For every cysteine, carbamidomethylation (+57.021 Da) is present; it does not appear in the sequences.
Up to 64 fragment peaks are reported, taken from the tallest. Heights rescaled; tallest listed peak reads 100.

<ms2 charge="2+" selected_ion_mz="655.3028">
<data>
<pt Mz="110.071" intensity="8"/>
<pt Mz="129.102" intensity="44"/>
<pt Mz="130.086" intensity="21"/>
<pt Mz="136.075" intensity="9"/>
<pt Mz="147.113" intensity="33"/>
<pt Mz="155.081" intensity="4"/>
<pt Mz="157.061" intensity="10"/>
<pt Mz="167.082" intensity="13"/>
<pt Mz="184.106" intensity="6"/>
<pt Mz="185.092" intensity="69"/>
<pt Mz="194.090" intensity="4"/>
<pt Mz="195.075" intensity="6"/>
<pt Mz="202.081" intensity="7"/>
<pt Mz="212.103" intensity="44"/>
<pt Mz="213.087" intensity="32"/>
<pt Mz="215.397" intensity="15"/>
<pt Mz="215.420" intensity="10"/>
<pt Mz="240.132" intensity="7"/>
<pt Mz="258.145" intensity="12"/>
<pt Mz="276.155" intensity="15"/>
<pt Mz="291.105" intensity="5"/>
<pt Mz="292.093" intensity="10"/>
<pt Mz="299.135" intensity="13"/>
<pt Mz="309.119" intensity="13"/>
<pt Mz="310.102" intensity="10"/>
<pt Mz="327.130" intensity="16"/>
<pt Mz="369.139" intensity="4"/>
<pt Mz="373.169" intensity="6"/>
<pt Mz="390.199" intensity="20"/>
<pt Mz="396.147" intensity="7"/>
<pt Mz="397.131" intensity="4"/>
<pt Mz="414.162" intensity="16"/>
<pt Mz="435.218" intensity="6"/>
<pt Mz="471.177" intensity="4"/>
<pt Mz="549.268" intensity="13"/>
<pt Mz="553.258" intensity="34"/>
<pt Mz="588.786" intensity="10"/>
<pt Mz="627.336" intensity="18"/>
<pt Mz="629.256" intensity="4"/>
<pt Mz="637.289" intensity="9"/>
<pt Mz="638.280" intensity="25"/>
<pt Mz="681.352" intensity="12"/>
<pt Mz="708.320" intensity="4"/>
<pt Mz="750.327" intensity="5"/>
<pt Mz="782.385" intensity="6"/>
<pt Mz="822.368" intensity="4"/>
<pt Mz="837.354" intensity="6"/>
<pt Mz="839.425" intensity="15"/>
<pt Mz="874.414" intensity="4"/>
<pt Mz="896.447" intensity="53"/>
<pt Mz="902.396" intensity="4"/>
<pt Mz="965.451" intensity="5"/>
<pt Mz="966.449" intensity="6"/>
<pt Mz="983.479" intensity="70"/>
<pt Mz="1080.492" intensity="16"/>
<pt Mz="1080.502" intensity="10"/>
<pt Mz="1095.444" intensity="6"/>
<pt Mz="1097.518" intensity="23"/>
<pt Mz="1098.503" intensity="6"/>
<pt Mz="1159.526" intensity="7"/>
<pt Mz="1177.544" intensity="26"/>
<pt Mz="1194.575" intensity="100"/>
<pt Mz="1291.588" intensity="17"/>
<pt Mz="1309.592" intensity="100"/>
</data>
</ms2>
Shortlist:
- DPNSGGTKYNEK (99%)
Matched intensity: 70%
Cleavages seen: 10 of 11
Measured neutral mass: 1308.591 Da
Termini: one end was not made by the enzyme
Peak annotations:
* 1194.575 = y11
* 983.479 = y9
* 185.092 = a2
* 896.447 = y8
* 129.102 = y1-H2O
* 212.103 = internal PN
* 553.258 = y4
* 147.113 = y1
* 213.087 = b2
* 1177.544 = y11-NH3
* 1097.518 = y10
* 130.086 = y1-NH3
* 390.199 = y3
* 1080.492 = y10-NH3
* 327.130 = b3
* 414.162 = b4
* 839.425 = y7
* 276.155 = y2
* 309.119 = b3-H2O
* 549.268 = y10^2
* 299.135 = a3
* 258.145 = y2-H2O
* 681.352 = y5
* 588.786 = y11-H2O^2
* 310.102 = b3-NH3
* 136.075 = imm(Y)
* 202.081 = internal NS
* 396.147 = b4-H2O
* 184.106 = internal PN-CO
* 373.169 = y3-NH3
* 966.449 = y9-NH3
* 195.075 = b2-H2O
* 902.396 = b9-H2O
* 629.256 = b7
* 397.131 = b4-NH3

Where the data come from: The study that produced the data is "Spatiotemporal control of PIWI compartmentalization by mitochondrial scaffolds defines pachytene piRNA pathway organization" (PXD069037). Taxonomy: Mus musculus. Testis lysates immunoprecipitated with anti-ASZ1 or rabbit IgG on Protein A agarose; SDS elution, SP3 trypsin digestion; C18 PepMap 35-min gradient; Q Exactive HF-X, top-10 HCD DDA. Protease: trypsin. These are deconvoluted peaks, so an ion of higher charge, the precursor included, can appear at its 1+ m/z.